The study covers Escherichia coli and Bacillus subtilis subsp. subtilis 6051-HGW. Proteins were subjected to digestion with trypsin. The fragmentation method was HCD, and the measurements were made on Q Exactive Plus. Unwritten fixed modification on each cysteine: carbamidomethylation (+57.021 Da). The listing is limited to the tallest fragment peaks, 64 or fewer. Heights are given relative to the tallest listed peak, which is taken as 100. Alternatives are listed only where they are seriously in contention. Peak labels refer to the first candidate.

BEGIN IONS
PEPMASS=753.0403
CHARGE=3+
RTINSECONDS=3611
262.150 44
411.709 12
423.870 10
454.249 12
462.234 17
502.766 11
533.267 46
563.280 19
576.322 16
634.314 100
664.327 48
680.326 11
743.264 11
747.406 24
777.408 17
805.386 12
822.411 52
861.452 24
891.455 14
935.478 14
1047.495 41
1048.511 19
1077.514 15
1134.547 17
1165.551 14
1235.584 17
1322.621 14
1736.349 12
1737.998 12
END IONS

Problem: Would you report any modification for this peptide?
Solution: No, nothing to report.

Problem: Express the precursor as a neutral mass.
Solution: 2256.099 Da = 3 × (m/z − 1.00728).

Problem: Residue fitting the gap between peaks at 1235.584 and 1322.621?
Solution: A gap of 87.037 fits serine (S), residue mass 87.032.

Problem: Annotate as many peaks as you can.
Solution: [(262.150, "y2"), (462.234, "y4"), (533.267, "y5"), (634.314, "y6"), (747.406, "y7"), (861.452, "y8"), (1077.514, "y10"), (1235.584, "y12"), (1322.621, "y13"), (822.411, "b7"), (411.709, "b7^2"), (576.322, "b5-18"), (805.386, "b7-17"), (502.766, "b9-18^2")]

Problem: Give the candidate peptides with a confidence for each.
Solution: LEHTINNLSASSENLTAAESR
Conf.: confident, 99%
Other contenders: none found

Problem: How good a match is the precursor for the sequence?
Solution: m/z calculated: 753.0400. Resulting error: +0.4 ppm.